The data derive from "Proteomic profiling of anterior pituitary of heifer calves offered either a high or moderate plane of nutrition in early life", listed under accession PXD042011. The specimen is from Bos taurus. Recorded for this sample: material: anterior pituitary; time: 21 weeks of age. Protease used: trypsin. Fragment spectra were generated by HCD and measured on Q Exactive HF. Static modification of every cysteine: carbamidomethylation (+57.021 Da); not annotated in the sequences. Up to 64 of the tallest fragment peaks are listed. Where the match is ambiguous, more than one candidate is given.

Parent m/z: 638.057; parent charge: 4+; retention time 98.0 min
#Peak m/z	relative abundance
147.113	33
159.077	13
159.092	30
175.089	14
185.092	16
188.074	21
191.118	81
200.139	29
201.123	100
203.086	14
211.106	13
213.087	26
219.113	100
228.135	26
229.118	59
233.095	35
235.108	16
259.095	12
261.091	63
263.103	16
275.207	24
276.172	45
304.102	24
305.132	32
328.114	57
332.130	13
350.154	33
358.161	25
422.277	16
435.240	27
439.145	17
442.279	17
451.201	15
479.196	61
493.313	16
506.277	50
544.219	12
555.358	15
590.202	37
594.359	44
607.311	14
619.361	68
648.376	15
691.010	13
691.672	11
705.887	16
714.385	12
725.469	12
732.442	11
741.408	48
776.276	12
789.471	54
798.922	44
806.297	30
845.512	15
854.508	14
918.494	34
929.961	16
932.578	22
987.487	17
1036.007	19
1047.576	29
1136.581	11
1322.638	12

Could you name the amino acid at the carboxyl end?
Lysine (K).

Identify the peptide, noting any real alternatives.
FAMEPDDFDADALRDFVTAFKK (firm, 99%)

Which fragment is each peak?
219.113 b2 | 191.118 a2 | 479.196 b4 | 328.114 int. PDD | 741.408 y13^2 | 594.359 y5 | 798.922 y14^2 | 350.154 b3 | 147.113 y1 | 806.297 b7 | 275.207 y2 | 1036.007 y18^2 | 987.487 y17^2 | 493.313 y4 | 705.887 y12^2 | 929.961 y16^2 | 422.277 y3 | 451.201 a4 | 648.376 y11^2 | 691.010 y18^3 | 332.130 int. AME
Probably co-isolated: DLEEGILALM[Oxidation]R (2+, m/z 638.33): 229.118 b2 | 358.161 b3 | 435.240 y3 | 506.277 y4 | 619.361 y5 | 732.442 y6